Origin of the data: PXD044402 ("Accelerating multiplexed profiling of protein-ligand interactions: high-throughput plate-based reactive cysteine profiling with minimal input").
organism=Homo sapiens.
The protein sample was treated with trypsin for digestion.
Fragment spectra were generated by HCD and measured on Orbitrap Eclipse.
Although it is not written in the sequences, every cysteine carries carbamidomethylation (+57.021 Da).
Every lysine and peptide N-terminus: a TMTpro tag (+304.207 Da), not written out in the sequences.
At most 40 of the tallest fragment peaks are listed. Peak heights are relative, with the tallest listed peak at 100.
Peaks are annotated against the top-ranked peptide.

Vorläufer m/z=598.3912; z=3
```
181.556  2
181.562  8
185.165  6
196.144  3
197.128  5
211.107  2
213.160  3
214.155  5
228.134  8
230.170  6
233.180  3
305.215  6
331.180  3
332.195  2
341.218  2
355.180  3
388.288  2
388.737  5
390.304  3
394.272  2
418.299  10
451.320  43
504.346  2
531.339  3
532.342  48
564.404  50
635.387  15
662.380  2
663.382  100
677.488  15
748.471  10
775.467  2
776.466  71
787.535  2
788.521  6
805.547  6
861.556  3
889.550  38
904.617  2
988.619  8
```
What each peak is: 451.320 -> y1 +K, 564.404 -> y2 +L, 677.488 -> y3 +I, 805.547 -> y4 +Q, 904.617 -> y5 +V, 418.299 -> b1 +L, 532.342 -> b2 +N, 663.382 -> b3 +M, 776.466 -> b4 +I, 889.550 -> b5 +L, 988.619 -> b6 +V, 787.535 -> y4-H2O, 788.521 -> y4-NH3, 390.304 -> a1, 504.346 -> a2, 635.387 -> a3, 748.471 -> a4, 861.556 -> a5, 185.165 -> internal-LV-CO, 213.160 -> internal-LV, 228.134 -> internal-VQ, 341.218 -> internal-LVQ, 305.215 -> tag ion
Plausible peptides:
#1 LNMILVQILK	99%
Formula: C71[13C]14H151N15[15N]4O19S; Precursor mass error: +0.7 ppm; Explained intensity: 89%; Bond coverage: 9 of 9; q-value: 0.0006; Residues whose order the peaks leave open: none